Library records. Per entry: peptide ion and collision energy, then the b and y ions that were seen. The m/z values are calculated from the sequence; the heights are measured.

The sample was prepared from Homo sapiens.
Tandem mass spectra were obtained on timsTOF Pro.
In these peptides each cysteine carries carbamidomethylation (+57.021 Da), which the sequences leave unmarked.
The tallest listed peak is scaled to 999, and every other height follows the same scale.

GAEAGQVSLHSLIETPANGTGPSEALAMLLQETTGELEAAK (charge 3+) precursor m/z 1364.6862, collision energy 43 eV
289.187 [793] y3
717.378 [618] y7
818.425 [999] y8
950.469 [669] b10
1176.574 [412] y11
1263.669 [93] b13
1493.759 [453] b15

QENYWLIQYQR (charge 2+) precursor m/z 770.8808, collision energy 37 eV
372.151 [847] b3
466.241 [347] y3
535.215 [559] b4
594.299 [474] y4
707.383 [830] y5
721.294 [203] b5
820.468 [999] y6
834.378 [796] b6
1006.547 [601] y7
1283.653 [440] y9
1366.643 [279] b10

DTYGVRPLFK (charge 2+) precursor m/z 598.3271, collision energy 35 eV
407.265 [503] y3
437.167 [630] b4
660.419 [248] y5
692.336 [402] b6
759.488 [355] y6
816.509 [999] y7
902.473 [436] b8
979.572 [396] y8
1049.542 [349] b9